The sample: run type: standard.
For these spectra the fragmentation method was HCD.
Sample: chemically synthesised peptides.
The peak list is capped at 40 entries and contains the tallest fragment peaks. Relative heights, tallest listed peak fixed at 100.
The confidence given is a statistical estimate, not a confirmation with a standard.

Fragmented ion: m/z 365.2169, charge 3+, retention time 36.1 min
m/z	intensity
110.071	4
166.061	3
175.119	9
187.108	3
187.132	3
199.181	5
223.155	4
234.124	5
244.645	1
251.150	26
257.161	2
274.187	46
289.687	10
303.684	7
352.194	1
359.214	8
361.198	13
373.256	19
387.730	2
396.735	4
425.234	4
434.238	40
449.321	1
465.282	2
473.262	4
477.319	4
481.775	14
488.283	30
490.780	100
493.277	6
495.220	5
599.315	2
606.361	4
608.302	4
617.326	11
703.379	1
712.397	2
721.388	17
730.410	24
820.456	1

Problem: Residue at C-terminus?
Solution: The residue is arginine (R).

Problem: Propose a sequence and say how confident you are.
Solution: LLHLEDVVR (confidence 0.99)

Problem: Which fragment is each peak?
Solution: y1 at 175.12; y2 at 274.19; y3 at 373.26; y3^2 at 187.13; y4 at 488.28; y4^2 at 244.65; y5 at 617.33; y6 at 730.41; y7^2 at 434.24; y8^2 at 490.78; b4 at 477.32; b5 at 606.36; b5^2 at 303.68; b6 at 721.39; b6^2 at 361.20; b7 at 820.46; y2-NH3 at 257.16; y5-H2O at 599.32; y6-H2O at 712.40; y7-H2O^2 at 425.23; y8-H2O^2 at 481.78; b6-H2O at 703.38; b6-H2O^2 at 352.19; a2 at 199.18; a4 at 449.32; precursor-H2O^3 at 359.21; int(LH-CO) at 223.16; int(LH) at 251.15; int(LHLE) at 493.28; int(HLED) at 495.22; Imm-H at 110.07